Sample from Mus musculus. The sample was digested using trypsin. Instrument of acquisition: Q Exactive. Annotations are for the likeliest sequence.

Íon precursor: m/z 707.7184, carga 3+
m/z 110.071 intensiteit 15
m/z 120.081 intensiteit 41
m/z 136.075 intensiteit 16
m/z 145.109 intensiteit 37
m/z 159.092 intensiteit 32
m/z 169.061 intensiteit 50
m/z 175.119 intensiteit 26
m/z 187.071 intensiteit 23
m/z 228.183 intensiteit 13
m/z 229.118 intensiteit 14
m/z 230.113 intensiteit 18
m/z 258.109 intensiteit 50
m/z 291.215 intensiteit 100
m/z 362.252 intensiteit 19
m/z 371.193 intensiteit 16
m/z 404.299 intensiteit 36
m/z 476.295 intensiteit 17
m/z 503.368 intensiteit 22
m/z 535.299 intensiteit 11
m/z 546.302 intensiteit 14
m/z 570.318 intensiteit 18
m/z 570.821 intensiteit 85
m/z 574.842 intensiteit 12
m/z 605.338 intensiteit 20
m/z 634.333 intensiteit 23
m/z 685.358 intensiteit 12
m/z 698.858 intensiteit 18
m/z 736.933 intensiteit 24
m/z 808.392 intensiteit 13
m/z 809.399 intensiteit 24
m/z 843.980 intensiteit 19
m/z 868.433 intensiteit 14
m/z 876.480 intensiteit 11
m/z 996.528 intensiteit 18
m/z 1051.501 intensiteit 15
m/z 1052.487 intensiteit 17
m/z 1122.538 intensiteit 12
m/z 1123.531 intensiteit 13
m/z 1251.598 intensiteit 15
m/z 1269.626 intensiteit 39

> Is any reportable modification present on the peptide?
Yes, this peptide carries acetylation on the N-terminus, oxidation on M9, an iTRAQ 4-plex tag on K10 and an iTRAQ 4-plex tag on K16.

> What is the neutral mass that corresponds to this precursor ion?
It is 2120.133 Da, since (m/z − 1.00728) × 3 gives that value.

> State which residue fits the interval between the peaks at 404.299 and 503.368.
Difference 99.069, in line with valine (V) (residue mass 99.068).

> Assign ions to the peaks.
y1 at 291.215; y2 at 404.299; y3 at 503.368; y6 at 876.480; y7 2+ at 574.842; b2 at 187.071; b3 at 258.109; b4 at 371.193; b2-H2O at 169.061; b8-NH3 at 809.399; a3 at 230.113; tag ion at 145.109

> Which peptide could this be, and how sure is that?
(+42.01)-SGALDVLQM(+15.99)K(+144.10)EEDVLK(+144.10)
Confidence: 0.99

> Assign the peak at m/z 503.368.
The ion at m/z 503.368 is y3, corresponding to the last 3 residues (VLK), charge 1+.

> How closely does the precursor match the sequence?
Taking 707.7166 as the calculated m/z, the error equals +2.6 ppm.

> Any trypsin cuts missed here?
1 altogether: after K10.